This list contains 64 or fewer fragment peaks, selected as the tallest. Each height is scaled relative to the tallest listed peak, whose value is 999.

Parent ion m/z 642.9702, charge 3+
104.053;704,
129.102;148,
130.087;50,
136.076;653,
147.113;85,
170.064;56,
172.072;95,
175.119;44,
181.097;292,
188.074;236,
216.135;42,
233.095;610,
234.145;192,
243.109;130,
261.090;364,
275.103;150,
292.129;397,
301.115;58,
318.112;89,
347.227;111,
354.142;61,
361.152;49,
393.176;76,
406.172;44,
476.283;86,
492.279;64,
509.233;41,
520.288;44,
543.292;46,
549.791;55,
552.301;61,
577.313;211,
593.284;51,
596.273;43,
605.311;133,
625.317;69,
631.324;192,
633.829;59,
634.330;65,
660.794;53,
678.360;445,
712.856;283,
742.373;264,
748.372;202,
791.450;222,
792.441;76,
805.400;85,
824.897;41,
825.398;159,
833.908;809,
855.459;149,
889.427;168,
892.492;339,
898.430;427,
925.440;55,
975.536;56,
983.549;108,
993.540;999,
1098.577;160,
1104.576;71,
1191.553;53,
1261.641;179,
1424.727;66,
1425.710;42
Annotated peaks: 147.113 -> y1 +K | 234.145 -> y2 +S | 347.227 -> y3 +L | 605.311 -> y5 +EE | 742.373 -> y6 +H | 855.459 -> y7 +I | 983.549 -> y8 +K | 492.279 -> y8^2 | 1098.577 -> y9 +D | 549.791 -> y9^2 | 1261.641 -> y10 +Y | 631.324 -> y10^2 | 712.856 -> y11^2 +Y | 748.372 -> y12^2 +A | 805.400 -> y13^2 +N | 833.908 -> y14^2 +G | 898.430 -> y15^2 +E | 261.090 -> b2 +ME | 318.112 -> b3 +G | 129.102 -> y1-18 | 130.087 -> y1-17 | 216.135 -> y2-18 | 824.897 -> y14-18^2 | 825.398 -> y14-17^2 | 889.427 -> y15-18^2 | 233.095 -> a2 | 172.072 -> internal-GN | 243.109 -> internal-GNA | 301.115 -> internal-EGN | 406.172 -> internal-GNAY | 509.233 -> internal-IHEE | 104.053 -> imm(M) | 136.076 -> imm(Y)
Best candidate: MEGNAYYDKIHEELSK
Certainty: confident, 99%
Other possibilities: none close
Mods: none
Mass error: +3.0 ppm
Cleavages seen: 14 of 15
Species: Cellulophaga lytica
Neutral mass: 1925.889 Da
Residues the ladder does not order: none

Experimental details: The study's record names Cellulophaga lytica and Pseudosulfitobacter pseudonitzschiae. Sample conditions: material: cells from agar colonies; medium: RMAR agar (1.2% agar). Proteolytic enzyme: trypsin. Fragmentation was carried out by HCD, with Orbitrap Exploris 480 as the instrument.